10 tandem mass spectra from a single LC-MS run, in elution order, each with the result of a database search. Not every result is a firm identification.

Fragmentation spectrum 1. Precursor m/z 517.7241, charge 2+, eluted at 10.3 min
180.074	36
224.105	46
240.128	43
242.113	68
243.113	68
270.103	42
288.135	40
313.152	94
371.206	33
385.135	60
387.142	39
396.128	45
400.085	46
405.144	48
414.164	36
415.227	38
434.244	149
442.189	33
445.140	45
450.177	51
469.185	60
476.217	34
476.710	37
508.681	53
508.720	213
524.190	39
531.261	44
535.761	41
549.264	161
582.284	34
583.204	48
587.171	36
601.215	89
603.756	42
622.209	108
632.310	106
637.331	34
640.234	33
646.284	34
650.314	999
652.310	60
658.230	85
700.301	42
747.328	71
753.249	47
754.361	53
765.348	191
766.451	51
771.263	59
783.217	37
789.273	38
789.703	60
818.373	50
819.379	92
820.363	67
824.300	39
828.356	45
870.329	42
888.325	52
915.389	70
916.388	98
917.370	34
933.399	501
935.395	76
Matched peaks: y6+ 650.314 | y9+ 933.399 | p-H2O++ 508.720 | y7+ 765.348 | y5+ 549.264 | y4+ 434.244 | y6-H2O+ 632.310 | y9-NH3+ 916.388 | b6+ 601.215 | b7+ 658.230 | y7-H2O+ 747.328 | y9-H2O+ 915.389 | a3+ 242.113 | b4+ 385.135 | b8-H2O+ 771.263 | b9+ 888.325 | y8-H2O+ 818.373 | b6-H2O+ 583.204 | internal-TDGM 405.144 | y5-H2O+ 531.261 | b3+ 270.103 | b9-H2O+ 870.329 | internal-GMV 288.135 | b8+ 789.273 | b7-H2O+ 640.234
Matches:
1) TN[-17.0265]ADTDGMVK - more likely than not

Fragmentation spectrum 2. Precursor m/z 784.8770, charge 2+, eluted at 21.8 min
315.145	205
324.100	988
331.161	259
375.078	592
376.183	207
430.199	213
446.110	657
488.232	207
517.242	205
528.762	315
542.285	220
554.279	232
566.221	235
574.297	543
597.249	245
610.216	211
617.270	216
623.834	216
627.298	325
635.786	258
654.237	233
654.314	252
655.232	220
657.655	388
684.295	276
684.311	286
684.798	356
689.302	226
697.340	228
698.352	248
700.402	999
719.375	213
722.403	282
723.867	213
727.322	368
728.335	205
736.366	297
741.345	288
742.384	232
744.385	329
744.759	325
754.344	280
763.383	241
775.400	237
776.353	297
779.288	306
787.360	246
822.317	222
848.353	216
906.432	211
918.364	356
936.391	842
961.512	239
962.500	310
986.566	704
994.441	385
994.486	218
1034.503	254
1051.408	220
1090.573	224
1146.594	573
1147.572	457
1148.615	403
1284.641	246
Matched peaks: y6+ 700.402 | b2+ 324.100 | y9+ 986.566 | y10+ 1146.594 | p-NH3++ 776.353 | b5+ 654.237 | b12-NH3++ 689.302
Matches:
1) C[+57.0215]YVC[+57.0215]ASKPEVTVR - more likely than not

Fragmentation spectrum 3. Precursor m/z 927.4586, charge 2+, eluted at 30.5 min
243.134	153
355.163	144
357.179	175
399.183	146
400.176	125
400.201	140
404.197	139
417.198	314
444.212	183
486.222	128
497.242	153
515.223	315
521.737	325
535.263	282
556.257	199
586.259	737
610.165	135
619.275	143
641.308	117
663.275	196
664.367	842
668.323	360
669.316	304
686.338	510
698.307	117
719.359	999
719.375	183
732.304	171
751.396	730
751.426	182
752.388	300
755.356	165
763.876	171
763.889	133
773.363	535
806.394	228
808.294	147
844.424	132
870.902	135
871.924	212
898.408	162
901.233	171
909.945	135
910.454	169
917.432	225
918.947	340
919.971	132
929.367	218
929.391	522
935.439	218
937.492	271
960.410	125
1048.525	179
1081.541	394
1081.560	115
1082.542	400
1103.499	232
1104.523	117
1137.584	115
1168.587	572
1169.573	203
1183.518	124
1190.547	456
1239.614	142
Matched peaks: y15++ 719.359 | y6+ 664.367 | y7+ 751.396 | y12+ 1168.587 | b8+ 773.363 | b7+ 686.338 | b13+ 1190.547 | b7-H2O+ 668.323 | p-NH3++ 918.947 | b4+ 417.198 | y9+ 937.492 | y17++ 806.394 | b10+ 917.432 | b8-H2O+ 755.356 | b2+ 243.134 | b4-H2O+ 399.183 | y13+ 1239.614 | y18++ 870.902 | y11+ 1081.560
Matches:
1) LESSPTASGSSVSPGLYSK - almost certain
Calculated mass: 1852.9054 Da
Mass error: -1.5 ppm
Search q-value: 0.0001
Protein: Fermitin family homolog 1 (FERMT1, Q9BQL6)
Residues: 167-185
Species: Homo sapiens

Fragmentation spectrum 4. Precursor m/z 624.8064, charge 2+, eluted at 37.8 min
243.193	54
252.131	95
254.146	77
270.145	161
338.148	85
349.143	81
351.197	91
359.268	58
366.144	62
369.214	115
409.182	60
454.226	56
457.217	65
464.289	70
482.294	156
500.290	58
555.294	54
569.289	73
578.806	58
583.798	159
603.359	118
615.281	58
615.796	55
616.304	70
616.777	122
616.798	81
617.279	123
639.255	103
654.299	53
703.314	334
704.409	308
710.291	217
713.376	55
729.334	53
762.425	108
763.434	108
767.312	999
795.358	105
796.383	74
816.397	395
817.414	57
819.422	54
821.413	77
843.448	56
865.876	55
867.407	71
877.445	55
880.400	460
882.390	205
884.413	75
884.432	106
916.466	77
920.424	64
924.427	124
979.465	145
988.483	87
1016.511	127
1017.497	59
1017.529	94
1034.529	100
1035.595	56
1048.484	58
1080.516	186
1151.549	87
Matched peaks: y7+ 767.312 | y8+ 880.400 | y8-CH4SO+ 816.397 | y7-CH4SO+ 703.314 | y6+ 710.291 | y10+ 1080.516 | b3+ 270.145 | b5+ 482.294 | y9+ 979.465 | y10-CH4SO+ 1016.511 | b4+ 369.214 | y5+ 639.255 | b3-H2O+ 252.131 | b4-H2O+ 351.197 | y11+ 1151.549 | b5-H2O+ 464.289 | p-H2O++ 615.796
Matches:
1) PATVLGAMEM[+15.9949]GR - about even
2) PATVLGAM[+15.9949]EMGR - about even
Same sequence; the site is what is uncertain.

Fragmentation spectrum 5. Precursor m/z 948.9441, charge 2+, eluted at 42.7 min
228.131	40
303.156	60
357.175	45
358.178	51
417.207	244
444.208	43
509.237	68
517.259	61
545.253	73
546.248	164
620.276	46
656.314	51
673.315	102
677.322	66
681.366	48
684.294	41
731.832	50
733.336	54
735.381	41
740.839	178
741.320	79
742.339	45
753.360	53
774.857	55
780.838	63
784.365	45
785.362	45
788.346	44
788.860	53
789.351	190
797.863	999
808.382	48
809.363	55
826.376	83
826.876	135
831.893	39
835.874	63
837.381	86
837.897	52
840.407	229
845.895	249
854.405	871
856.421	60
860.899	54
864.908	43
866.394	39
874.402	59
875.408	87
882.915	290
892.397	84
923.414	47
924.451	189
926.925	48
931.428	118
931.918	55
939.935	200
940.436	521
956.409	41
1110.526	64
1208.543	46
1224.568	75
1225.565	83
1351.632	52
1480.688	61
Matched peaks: b13++ 797.863 | b14++ 854.405 | p-NH3++ 940.436 | b15++ 882.915 | b14-NH3++ 845.895 | y4+ 417.207 | p-H2O++ 939.935 | b13-NH3++ 789.351 | y8+ 924.451 | b12++ 740.839 | y5+ 546.248 | y14-H2O++ iso1 826.876 | b6+ 673.315 | y15++ 892.397 | y10+ iso1 1225.565 | y14-H2O++ 826.376 | y10+ 1224.568 | b5+ 545.253 | y9+ 1110.526 | a5+ 517.259 | b15-NH3++ 874.402 | b13-H2O++ 788.860 | b11+ 1351.632 | b12-H2O++ 731.832 | b3+ 357.175 | b4+ 444.208 | b8-NH3+ 956.409 | b2+ 228.131
Matches:
1) INESTQNWHQLENIGN - almost certain
Calculated mass: 1895.8762 Da
Mass error: -1.3 ppm
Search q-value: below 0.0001
Protein: Calponin-1 (CNN1, P51911)
Residues: 75-90
Species: Homo sapiens

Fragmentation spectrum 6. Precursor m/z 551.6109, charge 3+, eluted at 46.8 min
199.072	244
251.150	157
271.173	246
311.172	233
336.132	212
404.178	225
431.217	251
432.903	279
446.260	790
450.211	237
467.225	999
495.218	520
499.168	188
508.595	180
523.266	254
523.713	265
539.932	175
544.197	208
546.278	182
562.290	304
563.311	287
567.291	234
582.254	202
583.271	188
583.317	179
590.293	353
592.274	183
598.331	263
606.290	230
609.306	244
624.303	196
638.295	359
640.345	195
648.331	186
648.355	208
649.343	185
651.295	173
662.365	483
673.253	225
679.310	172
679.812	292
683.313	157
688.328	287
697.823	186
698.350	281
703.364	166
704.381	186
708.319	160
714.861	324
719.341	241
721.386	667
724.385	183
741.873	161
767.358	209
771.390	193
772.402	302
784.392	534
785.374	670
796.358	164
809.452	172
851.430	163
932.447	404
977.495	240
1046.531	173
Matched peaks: a4+ 467.225 | y4+ 446.260 | y7+ 785.374 | b6+ 721.386 | b4+ 495.218 | y8+ 932.447 | b5-H2O+ 590.293 | y6+ 698.350 | y9++ 523.266 | y7-H2O+ 767.358 | y11++ 648.331 | y13+++ 508.595 | y5+ 583.317 | b6-H2O+ 703.364
Matches:
1) EDLHILFSN[+0.9840]HGEIK - almost certain
Calculated mass: 1651.8206 Da
Mass error: -5.9 ppm
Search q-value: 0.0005
Protein: Lupus La protein (SSB, P05455)
Residues: 247-260
Species: Homo sapiens

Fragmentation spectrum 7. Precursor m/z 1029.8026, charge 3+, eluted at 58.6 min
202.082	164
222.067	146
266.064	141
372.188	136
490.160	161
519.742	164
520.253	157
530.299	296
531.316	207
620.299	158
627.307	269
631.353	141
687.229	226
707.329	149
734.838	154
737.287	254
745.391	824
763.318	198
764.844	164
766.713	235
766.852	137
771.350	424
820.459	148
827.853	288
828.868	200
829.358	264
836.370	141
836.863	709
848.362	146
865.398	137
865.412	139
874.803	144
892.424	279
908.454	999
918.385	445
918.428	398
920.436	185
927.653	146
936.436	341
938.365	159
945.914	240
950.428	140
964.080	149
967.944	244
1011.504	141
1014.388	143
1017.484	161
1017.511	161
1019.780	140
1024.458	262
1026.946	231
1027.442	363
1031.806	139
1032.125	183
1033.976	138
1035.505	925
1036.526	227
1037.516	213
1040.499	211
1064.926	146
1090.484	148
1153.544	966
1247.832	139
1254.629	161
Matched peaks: y8+ 908.454 | y10+ 1153.544 | b11+ 1035.505 | y7+ 745.391 | b10-H2O+ 918.428 | y17++ iso1 1027.442 | b10+ 936.436 | y5+ 530.299 | y17++ 1026.946 | internal-GSG 202.082 | y13-H2O++ 764.844 | b11-H2O+ 1017.511 | b6+ 620.299 | y9++ 520.253 | b7+ 707.329 | b9-NH3+ 848.362 | y6+ 631.353 | b9+ 865.398
Matches:
1) ITYGQGSGTAVYN[+0.9840]NNMYVNMYNTGNIAR - less likely
2) ITYGQGSGTAVYNN[+0.9840]NMYVNMYNTGNIAR - less likely
3) ITYGQGSGTAVYNNN[+0.9840]MYVNMYNTGNIAR - less likely
4) ITYGQGSGTAVYNNNMYVNMYNTGNIAR as its M+1 isotope - less likely
Protein: Olfactomedin-4 (OLFM4, Q6UX06)
Residues: 323-350
Species: Homo sapiens

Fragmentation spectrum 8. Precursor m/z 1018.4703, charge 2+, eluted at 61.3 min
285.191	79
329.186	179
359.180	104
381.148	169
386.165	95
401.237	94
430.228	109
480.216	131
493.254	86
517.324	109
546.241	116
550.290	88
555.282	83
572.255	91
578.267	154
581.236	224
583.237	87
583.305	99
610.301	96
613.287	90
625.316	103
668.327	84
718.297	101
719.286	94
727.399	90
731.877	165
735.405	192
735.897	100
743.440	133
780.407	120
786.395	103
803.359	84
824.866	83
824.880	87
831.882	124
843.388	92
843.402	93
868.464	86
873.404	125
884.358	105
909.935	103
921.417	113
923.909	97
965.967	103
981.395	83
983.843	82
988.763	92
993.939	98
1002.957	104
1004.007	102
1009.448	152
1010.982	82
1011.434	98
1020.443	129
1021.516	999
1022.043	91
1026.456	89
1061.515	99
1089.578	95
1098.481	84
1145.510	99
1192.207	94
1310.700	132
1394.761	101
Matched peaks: y5+ 581.236 | b4+ 381.148 | p-H2O++ 1009.448 | b8-H2O+ 873.404 | y16++ 921.417 | y6+ 718.297 | y10+ 1145.510 | b10+ 1061.515 | b16++ 923.909
Matches:
1) GHEGPVWQVAWAHPMYGN - more likely than not

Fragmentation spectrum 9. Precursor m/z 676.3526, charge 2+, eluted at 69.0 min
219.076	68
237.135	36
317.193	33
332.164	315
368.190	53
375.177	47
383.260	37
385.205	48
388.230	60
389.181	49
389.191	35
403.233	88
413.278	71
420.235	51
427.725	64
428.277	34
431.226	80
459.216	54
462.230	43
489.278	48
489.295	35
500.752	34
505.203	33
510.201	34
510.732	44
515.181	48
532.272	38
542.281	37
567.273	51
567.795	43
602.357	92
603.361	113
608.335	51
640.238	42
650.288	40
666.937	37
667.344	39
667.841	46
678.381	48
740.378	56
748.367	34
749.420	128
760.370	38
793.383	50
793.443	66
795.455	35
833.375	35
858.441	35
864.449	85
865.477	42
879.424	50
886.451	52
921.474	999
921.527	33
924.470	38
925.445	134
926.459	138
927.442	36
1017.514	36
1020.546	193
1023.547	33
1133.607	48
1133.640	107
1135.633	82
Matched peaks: y9+ 921.474 | b3+ 332.164 | y10+ 1020.546 | y7+ 749.420 | y11+ 1133.640 | y6+ 602.357 | a4+ 403.233 | y8+ 864.449 | b4+ 431.226 | b2+ 219.076 | y4+ 388.230 | internal-LVGD 385.205 | y5+ 489.278 | p-NH3++ 667.841 | p-H2O++ 667.344 | b10-H2O+ 1017.514 | y3+ 317.193
Matches:
1) SMLVGDFITAAAR - almost certain
Calculated mass: 1350.6966 Da
Mass error: -4.4 ppm
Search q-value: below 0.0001
Protein: Ral GTPase-activating protein subunit alpha-2 (RALGAPA2, Q2PPJ7)
Residues: 1075-1087
Species: Homo sapiens

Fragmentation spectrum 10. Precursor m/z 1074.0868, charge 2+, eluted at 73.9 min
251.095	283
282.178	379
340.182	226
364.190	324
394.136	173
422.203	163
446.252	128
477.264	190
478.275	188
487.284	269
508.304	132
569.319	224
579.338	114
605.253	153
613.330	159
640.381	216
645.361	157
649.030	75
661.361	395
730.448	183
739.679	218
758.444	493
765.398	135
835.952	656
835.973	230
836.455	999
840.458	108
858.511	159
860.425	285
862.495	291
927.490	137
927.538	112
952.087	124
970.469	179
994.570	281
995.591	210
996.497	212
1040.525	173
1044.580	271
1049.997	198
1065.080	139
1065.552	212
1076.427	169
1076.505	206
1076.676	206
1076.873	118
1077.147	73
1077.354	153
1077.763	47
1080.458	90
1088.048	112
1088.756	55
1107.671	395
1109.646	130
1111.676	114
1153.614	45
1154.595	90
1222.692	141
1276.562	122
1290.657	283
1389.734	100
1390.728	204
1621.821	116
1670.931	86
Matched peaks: y14++ iso1 836.455 | y14++ 835.952 | b7+ 758.444 | y5+ 661.361 | b10+ 1107.671 | internal-LPA 282.178 | b3+ 364.190 | y10+ 1290.657 | b9+ 994.570 | b4+ 477.264 | a7+ 730.448 | y8+ 1040.525 | b6+ 645.361 | p-H2O++ 1065.080 | y11+ 1389.734 | y14+ 1670.931 | y9+ 1153.614
Matches:
1) SYLLPAIVHINHQPFLER - highly likely
Calculated mass: 2146.1687 Da
Mass error: -4.5 ppm
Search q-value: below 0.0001
Protein: Probable ATP-dependent RNA helicase DDX5 (DDX5, P17844)
Residues: 147-164
Species: Homo sapiens

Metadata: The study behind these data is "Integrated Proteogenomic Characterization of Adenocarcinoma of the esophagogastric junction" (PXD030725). The sample was prepared from Homo sapiens. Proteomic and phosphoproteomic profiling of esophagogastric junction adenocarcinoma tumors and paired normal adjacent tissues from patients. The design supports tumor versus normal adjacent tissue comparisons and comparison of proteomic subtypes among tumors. Protease used: trypsin. Data acquired on autoflex.